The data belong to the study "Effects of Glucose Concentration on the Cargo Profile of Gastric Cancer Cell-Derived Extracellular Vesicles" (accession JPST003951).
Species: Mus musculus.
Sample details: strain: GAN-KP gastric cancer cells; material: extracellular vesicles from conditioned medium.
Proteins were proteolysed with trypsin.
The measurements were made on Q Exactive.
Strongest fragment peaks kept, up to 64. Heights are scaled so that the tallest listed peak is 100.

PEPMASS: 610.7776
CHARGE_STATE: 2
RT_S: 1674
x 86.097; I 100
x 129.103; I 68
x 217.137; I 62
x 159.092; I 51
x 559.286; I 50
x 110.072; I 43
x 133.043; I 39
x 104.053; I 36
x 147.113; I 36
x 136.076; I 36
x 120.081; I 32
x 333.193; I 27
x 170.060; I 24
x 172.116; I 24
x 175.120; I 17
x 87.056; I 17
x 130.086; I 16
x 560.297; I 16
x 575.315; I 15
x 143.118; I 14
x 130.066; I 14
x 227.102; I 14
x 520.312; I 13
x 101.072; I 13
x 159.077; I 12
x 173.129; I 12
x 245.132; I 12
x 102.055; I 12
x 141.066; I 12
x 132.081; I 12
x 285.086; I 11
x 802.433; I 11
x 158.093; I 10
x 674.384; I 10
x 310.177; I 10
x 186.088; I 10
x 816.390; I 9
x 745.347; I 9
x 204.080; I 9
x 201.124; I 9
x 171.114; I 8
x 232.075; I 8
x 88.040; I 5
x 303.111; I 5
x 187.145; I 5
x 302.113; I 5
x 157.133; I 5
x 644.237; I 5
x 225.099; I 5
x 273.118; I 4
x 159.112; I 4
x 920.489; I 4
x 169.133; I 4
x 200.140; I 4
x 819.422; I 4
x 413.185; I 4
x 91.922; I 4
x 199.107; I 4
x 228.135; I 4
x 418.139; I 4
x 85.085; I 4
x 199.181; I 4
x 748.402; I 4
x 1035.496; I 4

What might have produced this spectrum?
{"MLC[+57.0215]AADPEWK": "firm, 99%"}

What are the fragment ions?
86.097 (Imm-L/I), 88.040 (Imm-D), 102.055 (Imm-E), 104.053 (Imm-M), 129.103 (y1-H2O), 130.086 (y1-NH3), 133.043 (Imm-C(cam)), 147.113 (y1), 159.092 (Imm-W), 217.137 (a2), 245.132 (b2), 303.111 (internal C[+57.0215]AA), 333.193 (y2), 413.185 (internal PEW), 418.139 (internal C[+57.0215]AAD), 559.286 (y4), 745.347 (y6), 816.390 (y7)

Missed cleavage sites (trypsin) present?
No site was missed.